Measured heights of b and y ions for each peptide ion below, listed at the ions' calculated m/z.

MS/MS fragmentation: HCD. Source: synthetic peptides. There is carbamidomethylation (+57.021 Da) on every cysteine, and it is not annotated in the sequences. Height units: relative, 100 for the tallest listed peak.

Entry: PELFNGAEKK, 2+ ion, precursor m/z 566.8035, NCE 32
147.113   20 (y1), 227.103   100 (b2), 275.208   22 (y2),
340.187   34 (b3), 397.214   2 (y7^2+), 404.250   5 (y3),
453.756   5 (y8^2+), 475.287   3 (y4), 487.255   5 (b4),
518.277   8 (y9^2+), 532.309   13 (y5), 601.298   3 (b5),
646.352   27 (y6), 658.320   2 (b6), 729.357   2 (b7),
793.420   46 (y7), 858.399   6 (b8), 906.504   73 (y8),
986.494   4 (b9), 1035.547   35 (y9)

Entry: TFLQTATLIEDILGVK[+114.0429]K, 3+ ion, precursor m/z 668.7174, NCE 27
147.113   7 (y1), 249.123   59 (b2), 329.716   4 (y5^2+),
362.207   11 (b3), 386.258   1 (y6^2+), 389.251   33 (y2),
443.771   1 (y7^2+), 488.319   15 (y3), 490.266   7 (b4),
508.293   2 (y8^2+), 545.341   100 (y4), 564.835   3 (y9^2+),
591.314   3 (b5), 621.377   2 (y10^2+), 658.425   58 (y5),
662.351   5 (b6), 671.901   3 (y11^2+), 707.419   3 (y12^2+),
757.943   7 (y13^2+), 763.398   6 (b7), 771.509   10 (y6),
821.972   6 (y14^2+), 876.483   10 (b8), 878.514   11 (y15^2+),
886.536   18 (y7), 989.567   5 (b9), 1015.578   24 (y8),
1118.609   1 (b10), 1128.662   12 (y9), 1233.636   6 (b11),
1241.746   4 (y10), 1342.794   4 (y11)

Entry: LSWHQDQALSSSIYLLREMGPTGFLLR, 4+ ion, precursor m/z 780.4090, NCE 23
175.119   2 (y1), 201.123   3 (b2), 401.287   1 (y3),
402.242   17 (y7^2+), 430.753   4 (y8^2+), 448.206   8 (b7^2+),
483.725   29 (b8^2+), 496.273   1 (y9^2+), 540.267   20 (b9^2+),
548.355   2 (y4), 555.976   1 (y14^3+), 583.783   15 (b10^2+),
593.671   1 (y15^3+), 605.377   5 (y5), 627.299   3 (b11^2+),
638.845   17 (y11^2+), 652.320   2 (b5), 667.018   3 (b17^3+),
670.815   7 (b12^2+), 695.387   22 (y12^2+), 706.425   3 (y6),
710.032   2 (b18^3+), 727.357   4 (b13^2+), 751.929   29 (y13^2+),
803.477   12 (y7), 808.889   5 (b14^2+), 833.461   100 (y14^2+),
860.499   15 (y8), 865.431   4 (b15^2+), 890.003   28 (y15^2+),
895.406   4 (b7), 933.519   26 (y16^2+), 966.443   28 (b8),
973.504   2 (y25^3+), 977.035   26 (y17^2+), 991.539   1 (y9),
1000.023   2 (b17^2+), 1020.551   54 (y18^2+), 1064.545   9 (b18^2+),
1077.093   8 (y19^2+), 1079.527   9 (b9), 1112.612   2 (y20^2+),
1120.582   2 (y10), 1130.065   5 (b19^2+), 1158.576   7 (b20^2+),
1166.559   2 (b10), 1340.623   1 (b12)

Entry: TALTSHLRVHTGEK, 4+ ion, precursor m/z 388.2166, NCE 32
147.113   24 (y1), 173.092   29 (b2), 276.155   5 (y2),
286.145   1 (y5^2+), 286.176   2 (b3), 333.177   20 (y3),
359.537   14 (y9^3+), 388.548   12 (y10^3+), 413.730   5 (y7^2+),
422.230   13 (y11^3+), 434.225   24 (y4), 459.925   8 (y12^3+),
470.272   18 (y8^2+), 538.802   34 (y9^2+), 571.283   7 (y5),
582.318   61 (y10^2+), 632.841   100 (y11^2+), 670.352   4 (y6),
689.383   7 (y12^2+), 826.453   6 (y7), 939.537   9 (y8),
1076.596   1 (y9)

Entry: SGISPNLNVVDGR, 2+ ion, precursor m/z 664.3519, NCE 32
145.061   3 (b2), 175.119   4 (y1), 232.140   37 (y2),
258.145   27 (b3), 345.177   21 (b4), 347.167   13 (y3),
442.230   1 (b5), 446.236   22 (y4), 492.267   43 (y9^2+),
535.783   19 (y10^2+), 545.304   15 (y5), 556.273   1 (b6),
659.347   34 (y6), 772.431   21 (y7), 886.474   19 (y8),
983.527   100 (y9), 1070.559   40 (y10)

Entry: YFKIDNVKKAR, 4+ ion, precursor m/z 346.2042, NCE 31
175.119   25 (y1), 187.629   2 (y3^2+), 246.156   22 (y2),
251.677   4 (y4^2+), 301.211   5 (y5^2+), 357.893   9 (y9^3+),
358.232   33 (y6^2+), 374.251   48 (y3), 403.233   2 (b10^3+),
415.746   52 (y7^2+), 472.288   100 (y8^2+), 502.346   40 (y4),
536.335   47 (y9^2+), 601.414   9 (y5), 715.457   12 (y6),
830.484   19 (y7), 943.568   6 (y8)

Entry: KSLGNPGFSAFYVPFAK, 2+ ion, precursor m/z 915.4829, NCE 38
147.113   16 (y1), 216.134   3 (b2), 218.150   46 (y2),
329.218   1 (b3), 365.218   23 (y3), 386.240   8 (b4),
401.216   1 (b8^2+), 462.271   100 (y4), 500.283   10 (b5),
561.340   8 (y5), 597.336   2 (b6), 654.357   2 (b7),
724.403   2 (y6), 801.425   5 (b8), 888.457   4 (b9),
959.495   17 (b10), 1029.540   1 (y9), 1106.563   16 (b11),
1176.609   1 (y10), 1233.630   1 (y11), 1269.626   11 (b12),
1330.683   5 (y12), 1368.695   5 (b13)